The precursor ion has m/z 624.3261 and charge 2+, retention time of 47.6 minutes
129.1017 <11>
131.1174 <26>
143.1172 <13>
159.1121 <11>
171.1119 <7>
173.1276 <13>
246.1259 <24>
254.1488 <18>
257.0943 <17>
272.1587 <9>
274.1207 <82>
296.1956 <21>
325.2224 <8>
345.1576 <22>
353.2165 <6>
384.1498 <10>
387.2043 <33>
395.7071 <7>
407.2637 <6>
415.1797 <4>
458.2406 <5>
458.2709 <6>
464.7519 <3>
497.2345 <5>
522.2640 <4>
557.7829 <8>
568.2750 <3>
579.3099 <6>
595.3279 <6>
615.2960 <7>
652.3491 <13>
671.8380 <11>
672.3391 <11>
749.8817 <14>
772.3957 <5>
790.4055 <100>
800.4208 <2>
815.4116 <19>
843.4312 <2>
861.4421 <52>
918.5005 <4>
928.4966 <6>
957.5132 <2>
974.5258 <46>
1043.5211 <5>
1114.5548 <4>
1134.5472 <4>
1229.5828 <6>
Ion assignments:
| m/z | ion |
|---|---|
| 407.2637 | y3 +LFK |
| 579.3099 | y5 +GD |
| 790.4055 | y7 +PN |
| 395.7071 | y7 2+ |
| 861.4421 | y8 +A |
| 974.5258 | y9 +L |
| 1134.5472 | y10 +C(+57.02) |
| 274.1207 | b2 +LC(+57.02) |
| 387.2043 | b3 +L |
| 458.2406 | b4 +A |
| 129.1017 | y1-H2O |
| 772.3957 | y7-H2O |
| 843.4312 | y8-H2O |
| 246.1259 | a2 |
| 345.1576 | internal-C(+57.02)LA |
| 384.1498 | internal-PNGD |
| 497.2345 | internal-PNGDL |
First choice: LC(+57.02)LAPNGDLFK
Conf.: confident
Chemical formula: C56H90N14O16S; Precursor mass error: -0.3 ppm; Explained intensity: 59%; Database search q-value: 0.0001; Source protein: FAD-containing monooxygenase EthA (ethA, A0R665); Position in protein: 293-303; Measured neutral mass: 1246.638 Da
Looks chimeric with: GLTVGVLDADIYGHSVPR (3+, m/z 623.67): b2 171.1119, b3 272.1587, y4 458.2709, y5 595.3279, y6 652.3491, y7 815.4116, y8 928.4966, y9 1043.5211, y10 1114.5548, y11 1229.5828

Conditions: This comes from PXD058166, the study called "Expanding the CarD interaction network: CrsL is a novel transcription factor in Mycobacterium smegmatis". Derived from Mycolicibacterium smegmatis. Cleaved with trypsin. The peptide ions were fragmented by HCD; the mass spectrometer was Orbitrap Fusion Lumos.